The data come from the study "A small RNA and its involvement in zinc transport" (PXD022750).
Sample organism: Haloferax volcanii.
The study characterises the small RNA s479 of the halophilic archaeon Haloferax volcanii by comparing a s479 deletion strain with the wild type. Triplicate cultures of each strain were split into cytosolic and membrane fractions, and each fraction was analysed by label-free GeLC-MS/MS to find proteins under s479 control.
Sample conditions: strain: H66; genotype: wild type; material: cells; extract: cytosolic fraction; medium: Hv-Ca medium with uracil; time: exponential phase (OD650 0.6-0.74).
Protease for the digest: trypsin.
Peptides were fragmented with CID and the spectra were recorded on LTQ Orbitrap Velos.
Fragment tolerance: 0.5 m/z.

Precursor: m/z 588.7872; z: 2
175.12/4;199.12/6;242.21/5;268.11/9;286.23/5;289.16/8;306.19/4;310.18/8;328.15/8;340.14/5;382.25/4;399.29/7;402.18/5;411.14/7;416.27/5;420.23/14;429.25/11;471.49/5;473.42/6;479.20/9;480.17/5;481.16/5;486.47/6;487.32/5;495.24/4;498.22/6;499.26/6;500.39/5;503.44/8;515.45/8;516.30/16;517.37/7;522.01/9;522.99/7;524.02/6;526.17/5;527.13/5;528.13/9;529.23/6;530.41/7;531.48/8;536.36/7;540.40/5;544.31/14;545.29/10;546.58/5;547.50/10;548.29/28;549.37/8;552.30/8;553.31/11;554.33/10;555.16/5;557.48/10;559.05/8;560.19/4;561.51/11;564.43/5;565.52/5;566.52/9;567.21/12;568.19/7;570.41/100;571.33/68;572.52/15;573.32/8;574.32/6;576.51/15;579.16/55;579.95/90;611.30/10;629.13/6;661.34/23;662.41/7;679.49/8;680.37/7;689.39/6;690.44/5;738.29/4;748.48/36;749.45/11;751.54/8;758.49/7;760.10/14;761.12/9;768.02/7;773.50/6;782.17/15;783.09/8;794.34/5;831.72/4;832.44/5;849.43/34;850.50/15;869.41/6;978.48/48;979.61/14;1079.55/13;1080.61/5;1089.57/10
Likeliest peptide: PTETSIQNMR (very strong)
Chemical formula: C47H81N15O18S | Monoisotopic mass: 1175.5605 Da | Intensity explained: 38% | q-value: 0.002 | Protein: Uncharacterized protein (JK351_19775, A0A8T5CJA7) | Residues: 188-197 | Termini: one end was not made by the enzyme | Stretches of unproven order: none
Peak identities: y1 (175.12); b2 (199.12); y2-NH3 (289.16); y2 (306.19); b3-H2O (310.18); b3 (328.15); y3-H2O (402.18); b4-H2O (411.14); y3 (420.23); b4 (429.25); b5-H2O (498.22); b5 (516.30); b5 isotope (517.37); y4 (548.29); y4 isotope (549.37); precursor-H2O++ (579.95); b6-H2O (611.30); y5 (661.34); y5 isotope (662.41); y6 (748.48); y6 isotope (749.45); y7-NH3 (832.44); y7 (849.43); y7 isotope (850.50); y8 (978.48); y8 isotope (979.61); y9 (1079.55); y9 isotope (1080.61)